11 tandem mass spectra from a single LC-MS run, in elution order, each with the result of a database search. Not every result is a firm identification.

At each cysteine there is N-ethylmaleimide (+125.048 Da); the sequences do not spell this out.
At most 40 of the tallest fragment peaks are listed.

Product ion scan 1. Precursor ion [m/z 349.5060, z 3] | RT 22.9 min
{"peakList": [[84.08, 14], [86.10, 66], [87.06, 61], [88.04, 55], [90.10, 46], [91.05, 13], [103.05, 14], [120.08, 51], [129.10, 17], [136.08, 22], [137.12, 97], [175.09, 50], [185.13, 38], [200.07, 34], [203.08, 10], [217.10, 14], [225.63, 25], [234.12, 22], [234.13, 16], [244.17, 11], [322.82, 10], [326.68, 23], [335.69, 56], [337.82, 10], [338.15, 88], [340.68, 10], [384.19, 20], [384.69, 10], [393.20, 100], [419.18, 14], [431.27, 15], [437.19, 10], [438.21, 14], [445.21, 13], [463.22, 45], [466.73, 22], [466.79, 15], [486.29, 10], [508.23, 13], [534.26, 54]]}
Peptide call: NFDK(+8)ADYR(+10) [almost certain]
Calculated monoisotopic mass: 1045.4948 Da
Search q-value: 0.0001
From protein: transketolase (Tkt, Q9VHN7)
Order not shown by the fragments: D6-Y7
Matched peaks: 393.20 y6^2 | 87.06 a1 | 335.69 y5^2 | 88.04 imm(D) | 534.26 y4 | 120.08 imm(F) | 463.22 y3 | 185.13 y1 | 234.12 a2 | 136.08 imm(Y) | 466.73 y7^2 | 384.19 y6-H2O^2 | 438.21 int DK(+8)AD | 445.21 y3-H2O | 384.69 y6-NH3^2

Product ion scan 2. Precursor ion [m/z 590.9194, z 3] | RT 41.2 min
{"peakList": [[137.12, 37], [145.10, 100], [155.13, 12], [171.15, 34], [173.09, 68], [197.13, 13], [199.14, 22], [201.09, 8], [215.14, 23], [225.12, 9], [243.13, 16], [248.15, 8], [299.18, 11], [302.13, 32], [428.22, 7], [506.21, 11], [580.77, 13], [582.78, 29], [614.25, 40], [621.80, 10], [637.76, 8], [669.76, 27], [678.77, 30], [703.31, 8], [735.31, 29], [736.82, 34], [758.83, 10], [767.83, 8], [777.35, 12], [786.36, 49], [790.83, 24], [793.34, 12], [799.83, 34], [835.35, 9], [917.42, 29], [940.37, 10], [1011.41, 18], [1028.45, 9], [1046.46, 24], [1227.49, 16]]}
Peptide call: TAELESEAM(ox)CHEGSK(+8) [almost certain]
Calculated monoisotopic mass: 1769.7328 Da
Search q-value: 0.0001
From protein: Coronin (coro, A0A0B4KEJ7)
Order not shown by the fragments: S6-E7, C10-H11, G13-S14
Matched peaks: 145.10 a2 | 173.09 b2 | 614.25 y10^2 | 137.12 y1-H2O | 799.83 y13^2 | 302.13 b3 | 678.77 y11^2 | 735.31 y12^2 | 669.76 y11-H2O^2 | 790.83 y13-H2O^2 | 215.14 int EL-CO | 1011.41 y8 | 1227.49 y10 | 243.13 int EL | 155.13 y1 | 793.34 y6 | 299.18 y3 | 506.21 y8^2 | 940.37 y7 | 225.12 int EL-H2O | 835.35 y14^2 | 703.31 y12-CH4SO^2 | 201.09 int AE | 767.83 y13-CH4SO^2 | 428.22 y4

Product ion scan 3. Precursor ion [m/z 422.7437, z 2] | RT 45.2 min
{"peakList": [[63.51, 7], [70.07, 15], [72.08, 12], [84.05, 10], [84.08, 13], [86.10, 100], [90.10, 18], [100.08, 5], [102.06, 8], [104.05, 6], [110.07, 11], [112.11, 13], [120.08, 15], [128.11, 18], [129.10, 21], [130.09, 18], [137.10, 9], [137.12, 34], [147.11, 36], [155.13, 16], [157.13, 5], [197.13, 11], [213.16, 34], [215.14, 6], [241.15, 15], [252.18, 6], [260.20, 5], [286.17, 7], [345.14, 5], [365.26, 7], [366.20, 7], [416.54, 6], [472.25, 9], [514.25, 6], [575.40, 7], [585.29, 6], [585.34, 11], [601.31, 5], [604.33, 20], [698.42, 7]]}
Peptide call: (+26)-ITGTDAIK [more likely than not]
Matched peaks: 86.10 imm(L/I) | 147.11 y1 | 213.16 a2 | 129.10 y1-H2O | 604.33 y6 | 130.09 y1-NH3 | 241.15 b2 | 112.11 a1 | 84.08 imm(K-NH3) | 585.29 b6 | 514.25 b5 | 260.20 y2 | 345.14 int GTDA

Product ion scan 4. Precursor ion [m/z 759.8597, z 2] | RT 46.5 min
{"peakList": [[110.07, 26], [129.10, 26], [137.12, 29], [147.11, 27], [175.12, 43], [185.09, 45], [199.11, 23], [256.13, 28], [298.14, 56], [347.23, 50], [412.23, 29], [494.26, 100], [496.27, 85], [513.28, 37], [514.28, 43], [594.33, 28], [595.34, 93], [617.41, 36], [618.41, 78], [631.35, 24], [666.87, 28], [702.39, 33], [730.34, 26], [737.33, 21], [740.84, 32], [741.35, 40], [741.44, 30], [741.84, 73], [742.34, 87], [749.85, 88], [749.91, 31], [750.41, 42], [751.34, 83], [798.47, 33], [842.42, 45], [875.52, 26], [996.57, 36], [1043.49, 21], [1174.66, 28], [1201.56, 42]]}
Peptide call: (ac)-QFGTSNPNHPYSK [less likely]
Matched peaks: 494.26 y4 | 751.34 parent-NH3^2 | 842.42 y7 | 1201.56 y11 | 147.11 y1 | 110.07 imm(H) | 129.10 y1-H2O | 1043.49 y9

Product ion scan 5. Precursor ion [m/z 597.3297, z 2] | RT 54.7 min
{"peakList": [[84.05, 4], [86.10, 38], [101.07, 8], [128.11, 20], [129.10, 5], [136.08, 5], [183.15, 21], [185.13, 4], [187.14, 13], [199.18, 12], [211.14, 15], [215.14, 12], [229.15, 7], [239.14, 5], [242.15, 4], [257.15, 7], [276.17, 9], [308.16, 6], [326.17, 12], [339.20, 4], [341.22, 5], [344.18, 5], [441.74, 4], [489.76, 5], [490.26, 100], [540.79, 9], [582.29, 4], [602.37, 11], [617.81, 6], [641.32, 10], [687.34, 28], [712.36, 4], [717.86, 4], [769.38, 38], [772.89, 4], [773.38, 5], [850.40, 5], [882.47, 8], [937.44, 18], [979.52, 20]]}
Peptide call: ITPLGAGQDVGR(+10) [almost certain]
Calculated monoisotopic mass: 1192.6440 Da
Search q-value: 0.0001
From protein: Integrator complex subunit 11 (IntS11, Q9VAH9)
Order not shown by the fragments: G7-D9
Matched peaks: 490.26 y10^2 | 769.38 y8 | 86.10 imm(L/I) | 183.15 int PL-CO | 979.52 y10 | 211.14 int PL | 187.14 a2 | 215.14 b2 | 641.32 y6 | 540.79 y11^2 | 882.47 y9 | 101.07 imm(Q) | 341.22 y3 | 712.36 y7 | 339.20 int PLGA | 185.13 y1 | 242.15 y2 | 441.74 y9^2 | 84.05 imm(Q-NH3)

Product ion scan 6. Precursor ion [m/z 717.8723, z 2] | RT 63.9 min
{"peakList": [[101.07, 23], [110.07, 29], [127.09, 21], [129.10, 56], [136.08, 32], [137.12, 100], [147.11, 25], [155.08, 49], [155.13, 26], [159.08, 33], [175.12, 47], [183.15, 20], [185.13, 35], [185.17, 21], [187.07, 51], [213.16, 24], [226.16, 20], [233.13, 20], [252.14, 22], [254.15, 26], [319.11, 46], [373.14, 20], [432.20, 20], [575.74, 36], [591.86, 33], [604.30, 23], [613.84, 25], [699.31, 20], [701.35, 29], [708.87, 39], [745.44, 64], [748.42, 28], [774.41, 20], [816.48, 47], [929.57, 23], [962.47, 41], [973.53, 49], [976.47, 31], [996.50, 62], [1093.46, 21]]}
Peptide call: unidentified

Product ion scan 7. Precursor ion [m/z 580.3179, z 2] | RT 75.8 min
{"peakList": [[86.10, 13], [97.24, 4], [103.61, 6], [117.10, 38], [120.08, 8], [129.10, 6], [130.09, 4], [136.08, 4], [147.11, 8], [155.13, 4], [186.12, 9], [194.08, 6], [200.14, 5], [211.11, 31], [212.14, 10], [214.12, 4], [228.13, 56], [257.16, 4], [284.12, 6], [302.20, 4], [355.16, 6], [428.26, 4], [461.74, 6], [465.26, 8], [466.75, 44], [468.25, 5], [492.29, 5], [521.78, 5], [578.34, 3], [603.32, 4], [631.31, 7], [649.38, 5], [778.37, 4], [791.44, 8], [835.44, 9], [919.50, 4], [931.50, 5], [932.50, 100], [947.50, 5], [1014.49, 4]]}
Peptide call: VQPGEALYFK(+8) [almost certain]
Calculated monoisotopic mass: 1158.6165 Da
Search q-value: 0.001
From protein: Glucose-6-phosphate 1-dehydrogenase (G6pd, P12646)
Order not shown by the fragments: V1-Q2, G4-E5
Matched peaks: 932.50 y8 | 228.13 b2 | 466.75 y8^2 | 211.11 b2-NH3 | 86.10 imm(L/I) | 835.44 y7 | 120.08 imm(F) | 465.26 y3 | 631.31 int PGEALY | 284.12 int PGE | 355.16 int PGEA | 200.14 a2 | 649.38 y5 | 521.78 y9-H2O^2 | 468.25 int PGEAL | 155.13 y1 | 136.08 imm(Y) | 302.20 y2 | 578.34 y4

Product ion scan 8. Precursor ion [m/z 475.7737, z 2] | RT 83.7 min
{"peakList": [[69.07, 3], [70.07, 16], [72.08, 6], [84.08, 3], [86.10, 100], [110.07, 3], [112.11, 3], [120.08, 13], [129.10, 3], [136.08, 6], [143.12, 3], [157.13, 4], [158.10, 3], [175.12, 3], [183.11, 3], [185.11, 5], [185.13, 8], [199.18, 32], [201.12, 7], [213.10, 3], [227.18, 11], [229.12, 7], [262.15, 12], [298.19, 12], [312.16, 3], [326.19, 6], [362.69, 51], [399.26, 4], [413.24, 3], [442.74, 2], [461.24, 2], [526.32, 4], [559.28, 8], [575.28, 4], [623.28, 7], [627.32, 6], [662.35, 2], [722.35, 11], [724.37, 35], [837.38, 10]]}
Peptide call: ILPCTLR(+10) [highly likely]
Calculated monoisotopic mass: 949.5294 Da
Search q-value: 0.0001
From protein: Dipeptidase B, isoform A (Dip-B, Q9VFQ9)
Order not shown by the fragments: T5-L6
Matched peaks: 86.10 imm(L/I) | 362.69 y5^2 | 724.37 y5 | 199.18 a2 | 70.07 imm(P) | 227.18 b2 | 185.13 y1 | 627.32 y4 | 399.26 y3

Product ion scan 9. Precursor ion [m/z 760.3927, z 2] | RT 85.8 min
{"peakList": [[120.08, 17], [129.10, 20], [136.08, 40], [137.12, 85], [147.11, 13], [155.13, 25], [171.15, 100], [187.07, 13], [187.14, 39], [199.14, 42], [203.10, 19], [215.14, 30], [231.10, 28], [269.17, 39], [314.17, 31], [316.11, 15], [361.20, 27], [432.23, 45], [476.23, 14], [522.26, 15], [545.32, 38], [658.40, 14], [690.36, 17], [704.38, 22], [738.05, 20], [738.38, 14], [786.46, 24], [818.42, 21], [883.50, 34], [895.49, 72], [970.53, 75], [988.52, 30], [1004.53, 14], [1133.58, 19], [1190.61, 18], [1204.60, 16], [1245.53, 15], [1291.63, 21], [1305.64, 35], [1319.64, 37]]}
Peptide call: ITDGYSGSDLTALAK(+8) [highly likely]
Calculated monoisotopic mass: 1518.7657 Da
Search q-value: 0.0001
From protein: Spastin (spas, Q8I0P1)
Order not shown by the fragments: I1-T2, G4-Y5, G7-A14
Matched peaks: 137.12 y1-H2O | 970.53 y10 | 136.08 imm(Y) | 187.14 a2 | 1305.64 y13 | 883.50 y9 | 215.14 b2 | 155.13 y1 | 1190.61 y12

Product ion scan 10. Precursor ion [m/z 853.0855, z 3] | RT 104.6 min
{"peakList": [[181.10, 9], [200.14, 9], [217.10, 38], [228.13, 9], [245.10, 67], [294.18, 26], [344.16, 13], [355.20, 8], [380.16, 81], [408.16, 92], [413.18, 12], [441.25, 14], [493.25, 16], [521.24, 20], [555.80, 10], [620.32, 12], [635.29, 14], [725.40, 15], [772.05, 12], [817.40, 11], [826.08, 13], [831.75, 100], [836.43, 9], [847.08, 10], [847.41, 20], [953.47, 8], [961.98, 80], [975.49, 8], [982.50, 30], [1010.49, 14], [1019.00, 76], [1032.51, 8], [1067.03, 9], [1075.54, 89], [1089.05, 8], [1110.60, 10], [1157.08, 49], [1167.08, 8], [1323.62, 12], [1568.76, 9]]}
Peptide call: (+26)-M(ox)AYINPEKAEEEKEQGNLFFK [highly likely]
Calculated monoisotopic mass: 2556.2206 Da
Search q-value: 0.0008
From protein: Stress-induced-phosphoprotein 1 (Stip1, Q9VPN5)
Order not shown by the fragments: M1-A2, P6-K8, A9-E11, E14-Q15, G16-L18, F20-K21
Matched peaks: 831.75 parent-CH4SO^3 | 408.16 b3 | 1075.54 y18^2 | 380.16 a3 | 961.98 y16^2 | 1019.00 y17^2 | 245.10 b2 | 1157.08 y19^2 | 217.10 a2 | 982.50 y8 | 294.18 y2 | 847.41 parent-NH3^3 | 521.24 b4 | 493.25 a4 | 725.40 y6 | 635.29 b5 | 1010.49 y17-NH3^2 | 441.25 y3 | 344.16 b3-CH4SO | 620.32 y10^2 | 555.80 y9^2 | 1110.60 y9 | 847.08 parent-H2O^3 | 200.14 int KA | 228.13 int IN | 181.10 b2-CH4SO | 1067.03 y18-NH3^2 | 836.43 y7-NH3 | 1568.76 y13 | 953.47 y16-NH3^2 | 355.20 int PEK

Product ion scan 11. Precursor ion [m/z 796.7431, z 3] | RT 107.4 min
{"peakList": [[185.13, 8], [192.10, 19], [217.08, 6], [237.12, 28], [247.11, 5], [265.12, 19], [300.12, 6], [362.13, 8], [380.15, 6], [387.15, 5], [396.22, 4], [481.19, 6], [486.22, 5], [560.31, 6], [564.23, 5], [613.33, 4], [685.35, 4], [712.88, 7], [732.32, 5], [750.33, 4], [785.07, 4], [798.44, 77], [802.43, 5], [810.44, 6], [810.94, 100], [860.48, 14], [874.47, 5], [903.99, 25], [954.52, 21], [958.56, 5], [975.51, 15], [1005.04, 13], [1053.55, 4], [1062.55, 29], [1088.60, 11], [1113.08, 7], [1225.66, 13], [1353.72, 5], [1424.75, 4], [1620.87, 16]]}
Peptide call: YTDTTSVPVAQHLTNTVFIDR(+10) [almost certain]
Calculated monoisotopic mass: 2387.1997 Da
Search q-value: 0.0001
From protein: Splicing factor SRp54 (Srp54, O61646)
Order not shown by the fragments: P8-V9, N15-V17, F18-D20
Matched peaks: 810.94 y14^2 | 1062.55 y19^2 | 237.12 a2 | 903.99 y16^2 | 954.52 y17^2 | 265.12 b2 | 1620.87 y14 | 975.51 y8 | 860.48 y15^2 | 1005.04 y18^2 | 1225.66 y10 | 1088.60 y9 | 362.13 b3-H2O | 185.13 y1 | 712.88 y12^2 | 1113.08 y20^2 | 380.15 b3 | 481.19 b4 | 217.08 int TD | 560.31 y4 | 1353.72 y11 | 802.43 y14-NH3^2 | 874.47 y7 | 564.23 b5-H2O | 247.11 b2-H2O | 750.33 b7-H2O | 613.33 y10^2 | 1053.55 y19-H2O^2 | 1424.75 y12 | 396.22 int PVAQ

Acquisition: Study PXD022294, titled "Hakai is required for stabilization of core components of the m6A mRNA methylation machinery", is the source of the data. Organism of origin: Drosophila melanogaster. Sample details: strain: S2R+; material: cells; silac mix: Hakai knockdown (heavy) vs lacZ control knockdown (light), forward. Digested with trypsin. Note that the data were acquired on Q Exactive Plus with HCD fragmentation.